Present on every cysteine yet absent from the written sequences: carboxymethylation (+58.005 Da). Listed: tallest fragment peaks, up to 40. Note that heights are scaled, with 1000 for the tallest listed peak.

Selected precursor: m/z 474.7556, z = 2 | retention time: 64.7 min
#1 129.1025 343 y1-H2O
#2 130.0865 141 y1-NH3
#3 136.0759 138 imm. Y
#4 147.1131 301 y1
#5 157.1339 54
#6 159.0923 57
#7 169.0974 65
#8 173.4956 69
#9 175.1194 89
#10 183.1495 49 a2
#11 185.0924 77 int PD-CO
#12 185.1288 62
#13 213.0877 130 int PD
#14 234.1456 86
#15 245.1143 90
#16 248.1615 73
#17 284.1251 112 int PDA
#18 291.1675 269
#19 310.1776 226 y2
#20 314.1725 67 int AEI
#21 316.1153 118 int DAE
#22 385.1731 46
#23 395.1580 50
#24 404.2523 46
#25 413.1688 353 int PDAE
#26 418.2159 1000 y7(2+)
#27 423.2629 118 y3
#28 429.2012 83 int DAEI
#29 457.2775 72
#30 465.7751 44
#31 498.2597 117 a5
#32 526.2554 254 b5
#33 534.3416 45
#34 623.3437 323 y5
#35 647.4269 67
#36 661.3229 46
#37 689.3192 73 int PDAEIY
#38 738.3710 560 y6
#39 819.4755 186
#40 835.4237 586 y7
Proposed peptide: IPDAEIYK 0.99
PTMs: none; Molecular formula: C44H69N9O14; Calculated mass: 947.4964 Da; Error: +0.3 ppm; Cleavages seen: 6 of 7; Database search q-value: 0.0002; Protein match: Synaptojanin-2 (SYNJ2, O15056); Protein positions: 91-98; Observed mass: 947.497 Da

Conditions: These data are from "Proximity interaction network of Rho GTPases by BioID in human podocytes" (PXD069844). Species sampled: Homo sapiens. Cleaved with trypsin. Analysis was carried out on Orbitrap Fusion.